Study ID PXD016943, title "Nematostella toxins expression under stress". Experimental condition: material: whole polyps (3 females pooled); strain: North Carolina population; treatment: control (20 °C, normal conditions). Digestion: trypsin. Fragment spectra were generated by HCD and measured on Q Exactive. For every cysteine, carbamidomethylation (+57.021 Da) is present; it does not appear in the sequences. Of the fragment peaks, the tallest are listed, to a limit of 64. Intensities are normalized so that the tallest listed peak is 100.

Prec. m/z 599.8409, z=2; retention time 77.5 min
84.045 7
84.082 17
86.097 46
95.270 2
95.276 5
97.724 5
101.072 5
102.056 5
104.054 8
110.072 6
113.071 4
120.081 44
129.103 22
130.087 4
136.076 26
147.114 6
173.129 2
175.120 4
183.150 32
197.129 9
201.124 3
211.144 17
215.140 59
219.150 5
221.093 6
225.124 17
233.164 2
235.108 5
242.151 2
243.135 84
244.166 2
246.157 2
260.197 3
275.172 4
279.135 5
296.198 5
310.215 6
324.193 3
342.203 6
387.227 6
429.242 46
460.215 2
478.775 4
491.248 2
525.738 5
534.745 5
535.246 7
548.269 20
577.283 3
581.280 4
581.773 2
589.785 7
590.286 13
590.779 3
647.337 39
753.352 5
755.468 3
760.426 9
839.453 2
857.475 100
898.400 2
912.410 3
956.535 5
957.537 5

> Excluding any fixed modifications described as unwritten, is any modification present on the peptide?
No reportable modification.

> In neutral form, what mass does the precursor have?
It comes to 1197.667 Da, via (m/z − 1.00728) × 2.

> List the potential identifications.
ELVPIVGSEGAK (confidence 0.99)

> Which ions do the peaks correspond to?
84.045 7 immonium E-H2O
84.082 17 immonium K-NH3
86.097 46 immonium L/I
95.270 2 ?
95.276 5 ?
97.724 5 ?
101.072 5 ?
102.056 5 a1
104.054 8 ?
110.072 6 ?
113.071 4 ?
120.081 44 ?
129.103 22 y1-H2O
130.087 4 y1-NH3
136.076 26 ?
147.114 6 y1
173.129 2 ?
175.120 4 ?
183.150 32 int. PI-CO
197.129 9 int. VP
201.124 3 y2-NH3
211.144 17 int. PI
215.140 59 a2
219.150 5 ?
221.093 6 ?
225.124 17 b2-H2O
233.164 2 ?
235.108 5 ?
242.151 2 ?
243.135 84 b2
244.166 2 ?
246.157 2 ?
260.197 3 ?
275.172 4 y3
279.135 5 ?
296.198 5 ?
310.215 6 int. LVP
324.193 3 b3-H2O
342.203 6 b3
387.227 6 ?
429.242 46 y9²⁺
460.215 2 ?
478.775 4 y10²⁺
491.248 2 y5
525.738 5 ?
534.745 5 ?
535.246 7 ?
548.269 20 y6
577.283 3 ?
581.280 4 ?
581.773 2 ?
589.785 7 ?
590.286 13 ?
590.779 3 ?
647.337 39 y7
753.352 5 ?
755.468 3 ?
760.426 9 y8
839.453 2 ?
857.475 100 y9
898.400 2 ?
912.410 3 ?
956.535 5 ?
957.537 5 ?

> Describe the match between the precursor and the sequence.
theoretical_mz=599.8375; error=+5.6 ppm.

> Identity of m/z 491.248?
The peak at m/z 491.248 comes from y5, that is, the last 5 residues (SEGAK), charge 1+.